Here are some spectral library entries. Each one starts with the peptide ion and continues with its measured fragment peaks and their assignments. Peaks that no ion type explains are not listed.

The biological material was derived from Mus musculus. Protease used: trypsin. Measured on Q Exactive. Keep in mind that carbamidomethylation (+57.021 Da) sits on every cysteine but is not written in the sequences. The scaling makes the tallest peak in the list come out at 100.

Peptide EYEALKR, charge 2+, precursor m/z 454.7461
(102.055 46) a1
(136.075 81) immonium Y
(158.092 9) y1-NH3
(175.119 63) y1
(244.169 10) y4^2
(265.118 59) a2
(275.102 10) b2-H2O
(286.186 8) y2-NH3
(303.214 36) y2
(390.223 9) y6^2
(404.145 20) b3-H2O
(416.298 27) y3
(487.334 81) y4
(598.362 48) y5-H2O
(616.377 100) y5
(779.442 11) y6
Assignment confidence: almost certain

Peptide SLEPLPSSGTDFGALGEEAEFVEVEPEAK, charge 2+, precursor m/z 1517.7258
(129.102 5) y1-H2O
(147.112 4) y1
(173.128 26) a2
(183.148 20) int. PL-CO
(185.091 3) int. PS
(199.107 4) int. EP-CO
(201.122 25) b2
(209.091 4) int. EP-H2O
(211.143 8) int. PL
(218.149 24) y2
(227.102 15) int. EP
(298.138 9) int. PEA
(329.180 3) y3-H2O
(330.163 11) b3
(347.189 4) y3
(427.219 16) b4
(430.193 4) int. PSSGT
(444.243 100) y4
(512.304 5) a5
(540.301 7) b5
(545.218 25) int. PSSGTD
(555.275 20) y5-H2O
(573.286 33) y5
(672.353 18) y6
(783.382 6) y7-H2O
(801.394 20) y7
(900.464 14) y8
(902.430 3) y17^2
(1047.532 16) y9
(1176.571 5) y10
(1359.629 5) b14
(1562.707 24) y14
(1675.802 12) y15
(2478.123 8) y24-NH3
Assignment confidence: almost certain

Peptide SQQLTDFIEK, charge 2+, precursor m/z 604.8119
(101.071 36) immonium Q
(120.081 100) immonium F
(129.102 51) y1-H2O
(130.086 20) y1-NH3
(147.112 34) y1
(199.071 18) b2-NH3
(216.097 68) b2
(217.081 11) int. TD
(257.124 9) int. QQ
(258.144 22) y2-H2O
(276.154 31) y2
(327.129 13) b3-NH3
(330.165 11) int. LTD
(344.154 19) b3
(364.148 24) int. TDF
(376.186 8) int. DFI
(389.239 20) y3
(477.234 16) int. LTDF
(536.307 30) y4
(651.331 17) y5
(752.378 73) y6
(865.464 54) y7
(975.504 27) y8-H2O
(976.496 47) y8-NH3
(993.528 24) y8
(1104.552 8) y9-NH3
Assignment confidence: almost certain

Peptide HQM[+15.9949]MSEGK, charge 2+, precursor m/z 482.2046
(101.107 5) immonium K
(110.071 100) immonium H
(129.102 56) y1-H2O
(130.086 18) y1-NH3
(147.112 24) y1
(204.134 40) y2
(249.098 18) b2-NH3
(266.123 25) b2
(333.176 7) y3
(420.207 14) y4
(450.206 25) precursor-CH4SO^2
(551.252 12) y5
(634.283 23) y6-CH4SO
(762.341 13) y7-CH4SO
Assignment confidence: highly likely
Could also be: HQMM[+15.9949]SEGK - less likely